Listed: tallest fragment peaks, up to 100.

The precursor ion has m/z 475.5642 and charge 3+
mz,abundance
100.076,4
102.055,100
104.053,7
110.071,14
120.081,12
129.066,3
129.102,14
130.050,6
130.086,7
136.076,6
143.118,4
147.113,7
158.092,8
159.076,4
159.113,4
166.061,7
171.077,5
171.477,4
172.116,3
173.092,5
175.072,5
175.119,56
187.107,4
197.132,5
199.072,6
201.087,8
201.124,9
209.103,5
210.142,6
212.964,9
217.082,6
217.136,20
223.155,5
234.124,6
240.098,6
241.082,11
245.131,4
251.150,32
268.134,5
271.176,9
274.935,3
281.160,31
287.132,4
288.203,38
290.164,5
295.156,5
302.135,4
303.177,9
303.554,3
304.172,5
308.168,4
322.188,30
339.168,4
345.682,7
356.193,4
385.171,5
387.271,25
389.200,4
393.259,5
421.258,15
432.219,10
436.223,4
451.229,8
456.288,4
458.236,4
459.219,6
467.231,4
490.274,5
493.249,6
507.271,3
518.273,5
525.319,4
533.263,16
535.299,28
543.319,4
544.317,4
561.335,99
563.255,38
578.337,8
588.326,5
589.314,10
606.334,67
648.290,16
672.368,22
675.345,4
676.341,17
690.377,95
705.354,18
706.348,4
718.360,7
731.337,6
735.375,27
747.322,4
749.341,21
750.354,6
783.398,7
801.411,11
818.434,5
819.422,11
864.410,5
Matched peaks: 175.119 = y1 +R, 303.177 = y2 +Q, 432.219 = y3 +E, 533.263 = y4 +T, 648.290 = y5 +D, 749.341 = y6 +T, 563.255 = b5, 676.341 = b6 +I, 389.200 = b7++ +T, 158.092 = y1-NH3, 731.337 = y6-H2O, 102.055 = imm. E, 120.081 = imm. F
Possible identities: {"DRGSFITDTEQR": "99%"}
Modified residues: none
Elemental formula: C58H93N19O23
Calculated monoisotopic mass: 1423.6692 Da
Share of listed intensity explained: 24%
Bonds covered: 7 of 11
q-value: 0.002
Likely co-fragmented peptide: LHAVNAEESSVLR [z=3] - 251.150 = b2, 288.203 = y2, 322.188 = b3, 387.271 = y3, 421.258 = b4, 535.299 = b5, 561.335 = y5, 606.334 = b6, 690.377 = y6, 735.375 = b7, 819.422 = y7

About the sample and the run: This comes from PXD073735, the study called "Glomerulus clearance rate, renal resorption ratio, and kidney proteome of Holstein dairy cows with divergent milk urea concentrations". The sample analysed here came from Bos taurus. Recorded for this sample: strain: German Holstein; material: kidney cortex and medulla; medium: total mixed ration, 15% crude protein. The digesting enzyme was trypsin. Instrument = Q Exactive HF.